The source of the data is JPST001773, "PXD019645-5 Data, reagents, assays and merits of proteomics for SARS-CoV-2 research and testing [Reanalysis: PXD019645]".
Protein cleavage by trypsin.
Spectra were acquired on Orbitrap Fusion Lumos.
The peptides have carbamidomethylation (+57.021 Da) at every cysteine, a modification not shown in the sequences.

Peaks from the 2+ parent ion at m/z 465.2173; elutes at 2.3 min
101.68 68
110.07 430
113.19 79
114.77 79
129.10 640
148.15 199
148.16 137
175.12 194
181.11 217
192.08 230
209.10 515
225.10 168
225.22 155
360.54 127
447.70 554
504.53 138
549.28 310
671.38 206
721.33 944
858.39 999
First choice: AHACLSDR
Probability correct: 90%
Modifications: only the fixed ones; Precursor error: +1.7 ppm; Bond coverage: 3 of 7; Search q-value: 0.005; Observed mass: 928.420 Da; Order not shown by the fragments: A3-D7
Fragment matches:
101.68 68 unassigned
110.07 430 H immonium
113.19 79 unassigned
114.77 79 unassigned
129.10 640 unassigned
148.15 199 unassigned
148.16 137 unassigned
175.12 194 y1
181.11 217 a2
192.08 230 unassigned
209.10 515 b2
225.10 168 unassigned
225.22 155 unassigned
360.54 127 unassigned
447.70 554 unassigned
504.53 138 unassigned
549.28 310 unassigned
671.38 206 unassigned
721.33 944 y6
858.39 999 y7